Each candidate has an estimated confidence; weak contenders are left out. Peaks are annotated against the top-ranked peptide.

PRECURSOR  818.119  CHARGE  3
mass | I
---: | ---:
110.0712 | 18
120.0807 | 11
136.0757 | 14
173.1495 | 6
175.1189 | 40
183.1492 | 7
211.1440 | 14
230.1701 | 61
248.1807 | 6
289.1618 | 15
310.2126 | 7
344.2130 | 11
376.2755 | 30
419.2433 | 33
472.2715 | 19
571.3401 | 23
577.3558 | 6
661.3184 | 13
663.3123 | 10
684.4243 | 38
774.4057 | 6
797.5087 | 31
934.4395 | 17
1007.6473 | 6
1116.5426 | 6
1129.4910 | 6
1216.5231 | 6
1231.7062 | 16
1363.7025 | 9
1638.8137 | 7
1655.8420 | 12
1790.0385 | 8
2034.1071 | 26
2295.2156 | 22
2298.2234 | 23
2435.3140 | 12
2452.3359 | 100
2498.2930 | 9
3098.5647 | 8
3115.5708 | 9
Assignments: 175.1189 -> y1, 183.1492 -> int(IP-28), 211.1440 -> int(IP), 230.1701 -> intact tag, 310.2126 -> int(PLV), 344.2130 -> b1, 419.2433 -> y3, 472.2715 -> b2, 571.3401 -> b3, 663.3123 -> y5, 684.4243 -> b4, 797.5087 -> b5, 934.4395 -> y7, 1007.6473 -> b7, 1129.4910 -> y9-17, 1216.5231 -> y10-17, 1638.8137 -> y14-17, 1655.8420 -> y14, 1790.0385 -> b14, 2034.1071 -> b16, 2452.3359 -> parent
Assignment: (+229.16)-NQVIIPLVLSPDRDEDLMR
Confidence: very high, 99%
Other contenders: -
Mods: a TMT 6/10/11-plex tag on the N-terminus | Monoisotopic mass: 2451.3358 Da | Cleavages seen: 10 of 18 | Organism: Homo sapiens | Neutral mass: 2451.335 Da

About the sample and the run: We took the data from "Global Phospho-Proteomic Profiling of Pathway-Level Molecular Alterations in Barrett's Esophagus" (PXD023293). Organism: Homo sapiens. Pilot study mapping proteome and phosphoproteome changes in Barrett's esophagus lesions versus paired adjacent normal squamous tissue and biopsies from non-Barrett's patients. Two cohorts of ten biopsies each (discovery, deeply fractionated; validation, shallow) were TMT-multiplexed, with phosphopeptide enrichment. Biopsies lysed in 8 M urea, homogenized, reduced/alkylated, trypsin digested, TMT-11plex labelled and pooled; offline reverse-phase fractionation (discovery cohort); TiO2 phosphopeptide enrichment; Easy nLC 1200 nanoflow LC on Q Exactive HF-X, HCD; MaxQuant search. Sample conditions: material: esophageal biopsy; multiplexed: Barrett's esophagus, paired adjacent normal and non-Barrett's control biopsies. The peptides result from digestion with trypsin. Instrument = Q Exactive HF-X. Multiply charged fragments may be listed at their singly charged m/z, since the data were charge-deconvoluted.